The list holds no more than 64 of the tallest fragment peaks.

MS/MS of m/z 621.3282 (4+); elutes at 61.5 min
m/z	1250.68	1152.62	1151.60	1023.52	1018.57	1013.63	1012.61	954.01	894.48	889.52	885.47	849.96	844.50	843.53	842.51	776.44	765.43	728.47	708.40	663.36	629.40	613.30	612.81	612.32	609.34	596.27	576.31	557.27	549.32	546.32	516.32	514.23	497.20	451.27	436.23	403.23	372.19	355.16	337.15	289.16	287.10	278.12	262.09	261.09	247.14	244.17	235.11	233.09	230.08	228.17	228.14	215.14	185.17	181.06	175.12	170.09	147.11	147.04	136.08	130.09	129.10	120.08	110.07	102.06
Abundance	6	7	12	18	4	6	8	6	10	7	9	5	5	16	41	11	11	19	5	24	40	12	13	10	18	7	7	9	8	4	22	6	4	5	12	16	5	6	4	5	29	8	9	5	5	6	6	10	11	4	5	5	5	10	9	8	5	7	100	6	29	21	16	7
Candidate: YNNAIHAAYTIVKEEGVSALYR, 99%
Elemental formula: C112H172N30O34; Calculated mass: 2481.2652 Da; From protein: Succinate/fumarate mitochondrial transporter (SFC1, P33303); Taxon: Saccharomyces cerevisiae; Measured neutral mass: 2481.284 Da
Fragment annotation: 102.06 E immonium, 110.07 H immonium, 136.08 Y immonium, 175.12 y1, 261.09 b2-NH3, 278.12 b2, 436.23 NAIH internal, 451.27 y3, 576.31 y10^2, 609.34 y5, 708.40 y6, 765.43 y7, 849.96 y15^2, 885.47 y16^2, 894.48 y8, 954.01 y17^2, 1023.52 y9, 1151.60 y10, 1250.68 y11

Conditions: Sample species: Saccharomyces cerevisiae. Recorded for this sample: material: mitochondria; genotype: wild type; method: Orbitrap Exploris 480, DDA positive mode. Peptides were generated by digestion with trypsin. The fragmentation method was HCD.